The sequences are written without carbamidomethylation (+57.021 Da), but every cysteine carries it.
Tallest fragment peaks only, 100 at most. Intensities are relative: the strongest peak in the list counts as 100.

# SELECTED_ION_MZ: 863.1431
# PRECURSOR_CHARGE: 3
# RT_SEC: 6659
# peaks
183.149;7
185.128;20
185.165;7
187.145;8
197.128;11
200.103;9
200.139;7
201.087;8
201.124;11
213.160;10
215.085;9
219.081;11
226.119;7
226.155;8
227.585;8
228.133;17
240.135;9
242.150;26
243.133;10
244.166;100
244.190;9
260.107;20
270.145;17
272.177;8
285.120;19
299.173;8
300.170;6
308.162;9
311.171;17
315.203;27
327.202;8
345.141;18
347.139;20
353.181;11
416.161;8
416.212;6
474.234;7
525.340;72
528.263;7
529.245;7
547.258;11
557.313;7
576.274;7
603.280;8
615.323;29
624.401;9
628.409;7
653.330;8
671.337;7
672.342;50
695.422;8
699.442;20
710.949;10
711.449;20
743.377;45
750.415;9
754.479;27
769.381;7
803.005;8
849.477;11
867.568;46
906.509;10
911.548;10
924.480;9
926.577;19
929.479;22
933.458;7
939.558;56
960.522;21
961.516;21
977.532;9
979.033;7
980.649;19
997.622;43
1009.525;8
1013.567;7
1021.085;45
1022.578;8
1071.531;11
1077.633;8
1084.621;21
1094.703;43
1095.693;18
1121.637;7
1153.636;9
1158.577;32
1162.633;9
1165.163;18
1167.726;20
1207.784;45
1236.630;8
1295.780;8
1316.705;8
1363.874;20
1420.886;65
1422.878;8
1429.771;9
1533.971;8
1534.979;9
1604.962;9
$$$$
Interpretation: GAMSSLYGSEALGGVINIITKPIAPK [0.99]
Molecular formula: C116H195N29O35S | Calculated mass: 2586.4091 Da | Error: -0.6 ppm | Intensity explained: 45% | Cleavages seen: 17 of 25 | Protein: TonB-dependent receptor (MXAN_6911, Q1CX48) | Residues: 145-170 | Organism: Myxococcus xanthus | Observed mass: 2586.407 Da
Ions assigned: 244.17 (y2 +PK), 315.20 (y3 +A), 525.34 (y5 +PI), 754.48 (y7 +TK), 867.57 (y8 +I), 980.65 (y9 +I), 1094.70 (y10 +N), 1207.78 (y11 +I), 1363.87 (y13 +GV), 1420.89 (y14 +G), 710.95 (y14^2+), 1533.97 (y15 +L), 803.01 (y16^2+ +A), 939.56 (y19^2+ +GSE), 1021.09 (y20^2+ +Y), 1077.63 (y21^2+ +L), 260.11 (b3 +GAM), 347.14 (b4 +S), 547.26 (b6 +SL), 226.16 (y2-18), 416.16 (b5-18), 529.25 (b6-18), 228.13 (internal LGG), 242.15 (internal ALG), 299.17 (internal ALGG), 327.20 (internal VIN), 345.14 (internal GSEA), 1534.98 (y15 isotope)

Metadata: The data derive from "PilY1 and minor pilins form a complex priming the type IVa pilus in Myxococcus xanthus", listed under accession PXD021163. The material is from Myxococcus xanthus DK 1622. The sample: strain: DK1622 derivative. Protease for the digest: trypsin. The experiment used Q Exactive as its mass spectrometer.